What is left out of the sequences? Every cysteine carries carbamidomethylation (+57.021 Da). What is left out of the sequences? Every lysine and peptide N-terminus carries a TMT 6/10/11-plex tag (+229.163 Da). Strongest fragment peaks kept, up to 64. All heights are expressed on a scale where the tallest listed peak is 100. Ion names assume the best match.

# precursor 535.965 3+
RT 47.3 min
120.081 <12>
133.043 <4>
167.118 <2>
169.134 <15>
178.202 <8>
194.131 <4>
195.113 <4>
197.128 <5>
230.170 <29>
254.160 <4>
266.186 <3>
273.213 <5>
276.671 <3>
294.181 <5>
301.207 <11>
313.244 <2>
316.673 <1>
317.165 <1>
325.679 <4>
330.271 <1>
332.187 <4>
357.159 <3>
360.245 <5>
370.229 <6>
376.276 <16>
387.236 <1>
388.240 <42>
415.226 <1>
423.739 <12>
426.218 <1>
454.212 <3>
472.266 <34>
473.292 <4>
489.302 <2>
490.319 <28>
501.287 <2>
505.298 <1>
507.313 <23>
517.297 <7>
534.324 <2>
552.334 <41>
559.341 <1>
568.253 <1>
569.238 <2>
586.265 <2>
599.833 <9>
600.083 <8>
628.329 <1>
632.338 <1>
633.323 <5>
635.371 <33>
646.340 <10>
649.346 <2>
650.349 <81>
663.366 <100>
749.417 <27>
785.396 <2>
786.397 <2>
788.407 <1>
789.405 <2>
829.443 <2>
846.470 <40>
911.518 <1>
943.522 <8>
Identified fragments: y1 +K at 376.276 | y2 +N at 490.319 | y3 +C at 650.349 | y3 2+ at 325.679 | y4 +V at 749.417 | y5 +P at 846.470 | y5 2+ at 423.739 | y6 +P at 943.522 | y6 2+ at 472.266 | b1 +A at 301.207 | b2 +S at 388.240 | b4 +FQ at 663.366 | y2-NH3 at 473.292 | y3-H2O at 632.338 | y3-NH3 at 633.323 | y3-NH3 2+ at 317.165 | y5-NH3 at 829.443 | y5-NH3 2+ at 415.226 | b2-H2O at 370.229 | b3-H2O at 517.297 | b4-NH3 at 646.340 | a1 at 273.213 | a2 at 360.245 | a3 at 507.313 | a4 at 635.371 | internal PP-CO at 167.118 | internal PV-CO at 169.134 | internal PP at 195.113 | internal PV at 197.128 | internal PPV at 294.181 | internal PVC at 357.159 | internal PPVC at 454.212 | internal PPVCN at 568.253 | imm. F at 120.081 | imm. C(cam) at 133.043 | tag ion at 230.170
Suggested sequence: ASFQPPVCNK, confident
Modified residues: only the fixed ones; Molecular formula: C66[13C]8H118N16[15N]2O19S; Calculated monoisotopic mass: 1604.8750 Da; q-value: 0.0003; Protein match: 3-hydroxyanthranilate 3,4-dioxygenase (Haao, Q78JT3); Observed mass: 1604.873 Da

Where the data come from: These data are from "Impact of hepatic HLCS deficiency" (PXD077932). The sample was sourced from Mus musculus. Conditions of this sample: run type: fraction series; material: liver; genotype: Hlcs floxed; time: 24 h fasted; tmt mix: eGFP-injected control and iCre-injected Hlcs liver knockout; fraction: 8. Digestion: trypsin. Note that the data were acquired on Orbitrap Fusion Lumos with HCD fragmentation.